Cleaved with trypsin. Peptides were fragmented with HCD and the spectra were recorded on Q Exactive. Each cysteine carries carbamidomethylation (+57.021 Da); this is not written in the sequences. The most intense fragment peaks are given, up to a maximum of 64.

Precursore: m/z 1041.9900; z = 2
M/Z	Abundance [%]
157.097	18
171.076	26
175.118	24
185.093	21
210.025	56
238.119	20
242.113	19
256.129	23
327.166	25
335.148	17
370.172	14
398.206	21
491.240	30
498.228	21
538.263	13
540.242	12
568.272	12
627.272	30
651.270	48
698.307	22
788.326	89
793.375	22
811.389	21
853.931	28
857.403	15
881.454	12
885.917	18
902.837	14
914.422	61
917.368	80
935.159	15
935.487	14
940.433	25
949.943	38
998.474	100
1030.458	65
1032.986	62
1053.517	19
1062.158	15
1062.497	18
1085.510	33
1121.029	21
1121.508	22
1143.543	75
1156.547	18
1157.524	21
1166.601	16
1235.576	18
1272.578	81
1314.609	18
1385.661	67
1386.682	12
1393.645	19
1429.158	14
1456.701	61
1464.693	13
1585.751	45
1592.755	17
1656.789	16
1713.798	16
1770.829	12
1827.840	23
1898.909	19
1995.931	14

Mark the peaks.
mz,ion
998.474,y19++
788.326,y6
1272.578,y10
917.368,y7
1143.543,y9
1385.661,y11
1030.458,y8
1032.986,prec-H2O++
1456.701,y12
914.422,y17++
651.270,y5
1585.751,y13
949.943,y18++
627.272,b8
491.240,y4
940.433,b11
175.118,y1
256.129,b3
1827.840,y17
698.307,b9
793.375,y13++
498.228,b7
811.389,b10
185.093,b2
238.119,b3-H2O
1053.517,b12
885.917,y16++
157.097,a2
335.148,y2
1713.798,y15
1166.601,b13
1656.789,y14
857.403,y15++
1995.931,y19
370.172,b5
1770.829,y16

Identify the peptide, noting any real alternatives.
SPAGGGAEALELLEHCGVCR
Posterior probability: 99%
Other possibilities: none